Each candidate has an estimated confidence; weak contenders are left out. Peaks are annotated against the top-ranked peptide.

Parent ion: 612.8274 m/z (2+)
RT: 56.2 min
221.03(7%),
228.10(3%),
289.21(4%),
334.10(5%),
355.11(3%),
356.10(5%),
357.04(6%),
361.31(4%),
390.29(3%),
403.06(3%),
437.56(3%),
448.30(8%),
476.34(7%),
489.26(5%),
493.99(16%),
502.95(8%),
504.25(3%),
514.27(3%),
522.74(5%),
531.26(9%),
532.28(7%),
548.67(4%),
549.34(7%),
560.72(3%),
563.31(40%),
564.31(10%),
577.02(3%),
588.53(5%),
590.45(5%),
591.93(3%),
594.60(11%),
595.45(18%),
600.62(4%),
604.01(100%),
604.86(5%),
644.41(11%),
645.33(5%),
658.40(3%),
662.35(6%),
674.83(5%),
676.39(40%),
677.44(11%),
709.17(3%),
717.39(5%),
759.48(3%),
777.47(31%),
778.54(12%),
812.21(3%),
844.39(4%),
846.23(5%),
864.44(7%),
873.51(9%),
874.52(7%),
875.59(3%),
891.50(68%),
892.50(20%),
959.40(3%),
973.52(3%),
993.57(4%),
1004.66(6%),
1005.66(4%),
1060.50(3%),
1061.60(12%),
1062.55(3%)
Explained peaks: 221.03: b2; 361.31: y3; 448.30: b4; 476.34: y4; 493.99: y9-H2O++; 531.26: b5-H2O; 549.34: b5; 563.31: y5; 564.31: y5 iso1; 604.01: precursor-H2O++; 644.41: b6-H2O; 658.40: y6-H2O; 662.35: b6; 676.39: y6; 677.44: y6 iso1; 759.48: y7-H2O; 777.47: y7; 778.54: y7 iso1; 864.44: b8; 873.51: y8-H2O; 891.50: y8; 892.50: y8 iso1; 1004.66: y9; 1005.66: y9 iso1; 1060.50: b10-H2O; 1061.60: y10; 1062.55: y10 iso1
Plausible peptides: {"YGINTISDLTK": 0.99}
Elemental formula: C54H89N13O19; Monoisotopic mass: 1223.6398 Da; Observed mass: 1223.640 Da; Residues whose order the peaks leave open: L9-K11

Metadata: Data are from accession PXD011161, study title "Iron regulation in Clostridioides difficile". Sample origin: Clostridioides difficile 050-P50-2011. Proteolytic enzyme: trypsin. Instrument = LTQ Orbitrap Elite; fragmentation = CID. The fragment scans are low resolution (about ±0.5 m/z).